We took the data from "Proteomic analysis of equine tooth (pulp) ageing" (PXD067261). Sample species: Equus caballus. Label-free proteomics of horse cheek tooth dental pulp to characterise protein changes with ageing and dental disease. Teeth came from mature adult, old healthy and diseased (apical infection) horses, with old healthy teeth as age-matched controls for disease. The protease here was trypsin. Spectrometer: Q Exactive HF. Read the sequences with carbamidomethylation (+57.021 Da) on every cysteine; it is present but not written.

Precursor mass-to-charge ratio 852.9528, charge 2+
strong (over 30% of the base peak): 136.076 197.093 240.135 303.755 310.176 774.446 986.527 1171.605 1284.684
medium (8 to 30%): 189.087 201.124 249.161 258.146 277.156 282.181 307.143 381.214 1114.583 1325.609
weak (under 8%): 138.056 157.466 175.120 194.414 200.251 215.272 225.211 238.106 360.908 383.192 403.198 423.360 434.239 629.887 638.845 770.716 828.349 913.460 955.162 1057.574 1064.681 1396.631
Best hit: GSIYIGGAPDVATLTGGR [fairly high, 90%]
Precursor mass error: +4.0 ppm; Bonds covered: 8 of 17; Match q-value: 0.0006; Source protein: Basement membrane-specific heparan sulfate proteoglycan core protein (HSPG2, F7DMY7); Residues: 4364-4381; Protein's organism: Equus caballus
Peak labels: 136.076 (imm Y) | 175.120 (y1) | 201.124 (int. SI) | 240.135 (b3-H2O) | 249.161 (int. IY-CO) | 258.146 (b3) | 277.156 (int. IY) | 383.192 (int. APDV) | 403.198 (b4-H2O) | 774.446 (y8) | 986.527 (y10) | 1057.574 (y11) | 1114.583 (y12) | 1171.605 (y13) | 1284.684 (y14)